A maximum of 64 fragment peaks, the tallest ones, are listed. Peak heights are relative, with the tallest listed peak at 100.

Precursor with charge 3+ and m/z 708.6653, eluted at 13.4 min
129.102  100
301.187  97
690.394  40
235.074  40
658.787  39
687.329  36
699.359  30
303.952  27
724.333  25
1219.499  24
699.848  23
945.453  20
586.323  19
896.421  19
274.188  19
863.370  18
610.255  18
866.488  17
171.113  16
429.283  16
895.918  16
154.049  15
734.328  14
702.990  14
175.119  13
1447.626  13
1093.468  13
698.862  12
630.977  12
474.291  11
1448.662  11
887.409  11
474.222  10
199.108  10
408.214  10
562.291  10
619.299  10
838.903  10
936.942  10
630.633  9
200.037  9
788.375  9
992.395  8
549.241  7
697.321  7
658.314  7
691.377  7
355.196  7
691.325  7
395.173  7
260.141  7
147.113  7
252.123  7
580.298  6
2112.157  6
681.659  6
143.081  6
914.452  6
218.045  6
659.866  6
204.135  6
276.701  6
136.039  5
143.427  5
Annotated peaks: {"y1": 175.119, "b2": 235.074, "y2": 274.188, "int KPE": 355.196, "b5": 549.241, "y5": 619.299, "p-CH4SO 3+": 687.329, "p-NH3 3+": 702.990, "y12 2+": 724.333, "y6": 734.328, "y13 2+": 788.375, "y14 2+": 838.903, "y7": 863.370, "y15-NH3 2+": 887.409, "y15 2+": 895.918, "y15 2+ isotope": 896.421, "y16-NH3 2+": 936.942, "y16 2+": 945.453, "y9": 1093.468, "y12": 1447.626}
Possible sequences:
1. SM(+15.99)VNTKPEKTEEDSEEVR (99%)
PTMs: oxidation on M2; Calculated monoisotopic mass: 2122.9688 Da; Mass error: +2.5 ppm; Share of listed intensity explained: 31%; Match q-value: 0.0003; Protein match: Hsp90 co-chaperone Cdc37 (CDC37, Q16543); Residues: 127-144; Observed mass: 2122.974 Da; Residues the ladder does not order: S1-M2, P7-K9, T10-E11, S14-E16

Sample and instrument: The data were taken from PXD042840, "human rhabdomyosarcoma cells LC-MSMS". Taxonomy: Homo sapiens. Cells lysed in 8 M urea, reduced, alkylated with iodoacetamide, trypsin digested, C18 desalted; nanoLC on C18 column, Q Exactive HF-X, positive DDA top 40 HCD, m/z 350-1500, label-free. Experimental condition: strain: RD cell line; EV-A71 strain H; material: cells; medium: DMEM with 2% FBS; treatment: EV-A71 infection + Pien Tze Huang; dose: 20 µg/mL Pien Tze Huang; MOI 0.01; time: 24 h. enzyme=trypsin. The data were collected using HCD fragmentation.